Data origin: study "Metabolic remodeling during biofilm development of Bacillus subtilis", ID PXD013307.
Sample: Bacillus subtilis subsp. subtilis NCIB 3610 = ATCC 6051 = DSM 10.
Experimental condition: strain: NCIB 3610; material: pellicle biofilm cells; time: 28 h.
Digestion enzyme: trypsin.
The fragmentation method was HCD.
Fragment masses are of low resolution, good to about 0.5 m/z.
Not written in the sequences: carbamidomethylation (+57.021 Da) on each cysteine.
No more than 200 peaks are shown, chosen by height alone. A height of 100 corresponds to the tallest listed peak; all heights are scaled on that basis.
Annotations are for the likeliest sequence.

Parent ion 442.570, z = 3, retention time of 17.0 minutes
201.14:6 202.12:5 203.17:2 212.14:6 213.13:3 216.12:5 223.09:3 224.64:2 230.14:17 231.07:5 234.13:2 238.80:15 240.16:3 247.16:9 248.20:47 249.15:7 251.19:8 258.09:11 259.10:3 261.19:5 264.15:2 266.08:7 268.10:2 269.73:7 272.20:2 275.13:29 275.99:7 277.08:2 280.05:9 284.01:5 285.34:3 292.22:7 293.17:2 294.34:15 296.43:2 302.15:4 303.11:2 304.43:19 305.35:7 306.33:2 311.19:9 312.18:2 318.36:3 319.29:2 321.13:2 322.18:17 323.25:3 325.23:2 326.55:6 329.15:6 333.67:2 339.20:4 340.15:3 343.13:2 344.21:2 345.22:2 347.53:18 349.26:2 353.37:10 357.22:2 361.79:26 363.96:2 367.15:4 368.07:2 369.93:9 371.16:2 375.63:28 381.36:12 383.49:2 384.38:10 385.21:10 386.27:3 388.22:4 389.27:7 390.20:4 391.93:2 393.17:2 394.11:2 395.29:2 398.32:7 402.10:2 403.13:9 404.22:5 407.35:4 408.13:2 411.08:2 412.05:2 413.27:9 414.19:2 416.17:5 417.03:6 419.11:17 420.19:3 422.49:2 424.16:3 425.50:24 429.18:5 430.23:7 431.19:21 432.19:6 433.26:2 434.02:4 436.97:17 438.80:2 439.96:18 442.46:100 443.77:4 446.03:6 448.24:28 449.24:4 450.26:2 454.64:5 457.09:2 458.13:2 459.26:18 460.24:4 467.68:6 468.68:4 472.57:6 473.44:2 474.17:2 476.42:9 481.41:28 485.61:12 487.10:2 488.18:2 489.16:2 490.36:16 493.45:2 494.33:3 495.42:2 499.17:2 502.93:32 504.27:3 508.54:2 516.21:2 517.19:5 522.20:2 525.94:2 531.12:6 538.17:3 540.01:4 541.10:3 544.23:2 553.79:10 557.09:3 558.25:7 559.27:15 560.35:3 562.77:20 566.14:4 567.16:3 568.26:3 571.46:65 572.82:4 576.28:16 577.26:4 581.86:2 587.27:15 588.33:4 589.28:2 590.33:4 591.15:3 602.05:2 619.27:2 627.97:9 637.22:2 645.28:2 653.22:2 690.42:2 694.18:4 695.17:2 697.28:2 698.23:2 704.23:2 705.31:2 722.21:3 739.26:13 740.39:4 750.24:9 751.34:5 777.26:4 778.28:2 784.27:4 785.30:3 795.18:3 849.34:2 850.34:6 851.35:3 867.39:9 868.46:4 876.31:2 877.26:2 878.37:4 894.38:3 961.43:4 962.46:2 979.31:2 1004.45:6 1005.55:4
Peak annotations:
- 248.20: y2
- 448.24: y4
- 576.28: y5
- 867.39: y7
- 1004.45: y8
- 502.93: y8^2
- 571.46: y9^2
- 627.97: y10^2
- 322.18: b3
- 459.26: b4
- 587.27: b5
- 294.34: b5^2
- 375.63: b6^2
- 878.37: b7
- 439.96: b7^2
- 490.36: b8^2
- 430.23: y4-H2O
- 481.41: b8-H2O^2
- 230.14: y2-H2O or b4^2
- 559.27: y5-NH3 or a5
- 449.24: y4+i
- 460.24: b4+i
- 577.26: y5+i
- 588.33: b5+i
- 868.46: y7+i
- 1005.55: y8+i
Sequence: ALHHQYQTVTK
Confidence in the match: 99%
Modifications: none
Calculated monoisotopic mass: 1324.6888 Da
Bonds covered: 9 of 10
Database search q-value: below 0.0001
Organism: Bacillus subtilis
Neutral mass: 1324.688 Da